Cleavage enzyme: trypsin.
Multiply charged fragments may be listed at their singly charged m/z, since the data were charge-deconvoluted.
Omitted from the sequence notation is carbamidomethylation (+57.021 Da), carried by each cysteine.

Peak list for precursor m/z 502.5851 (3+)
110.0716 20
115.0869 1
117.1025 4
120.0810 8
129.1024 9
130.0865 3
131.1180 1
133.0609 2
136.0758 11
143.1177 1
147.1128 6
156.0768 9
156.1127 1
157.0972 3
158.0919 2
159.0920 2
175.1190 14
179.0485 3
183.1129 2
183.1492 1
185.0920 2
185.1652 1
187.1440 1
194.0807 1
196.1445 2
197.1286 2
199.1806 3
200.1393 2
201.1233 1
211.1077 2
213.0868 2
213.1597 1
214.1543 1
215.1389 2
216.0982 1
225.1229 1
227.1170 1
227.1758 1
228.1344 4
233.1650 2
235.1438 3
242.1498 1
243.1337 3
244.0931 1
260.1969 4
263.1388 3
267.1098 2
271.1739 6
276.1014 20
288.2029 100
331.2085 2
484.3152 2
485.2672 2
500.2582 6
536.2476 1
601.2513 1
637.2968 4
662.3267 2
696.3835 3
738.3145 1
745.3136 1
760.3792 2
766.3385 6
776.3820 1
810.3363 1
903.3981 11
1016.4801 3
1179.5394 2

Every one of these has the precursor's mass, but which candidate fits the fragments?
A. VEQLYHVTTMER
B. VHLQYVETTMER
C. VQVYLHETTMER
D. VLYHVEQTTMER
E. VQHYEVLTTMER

The answer is C, VQVYLHETTMER.

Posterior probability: 99%
Peak identities:
imm. H: 110.0716
imm. Y: 136.0758
y(1)-NH3: 158.0919
y(1): 175.1190
a(2): 200.1393
b(2)-NH3: 211.1077
b(2): 228.1344
y(4): 536.2476
y(5): 637.2968
y(6): 766.3385
y(7): 903.3981
y(8): 1016.4801
y(9): 1179.5394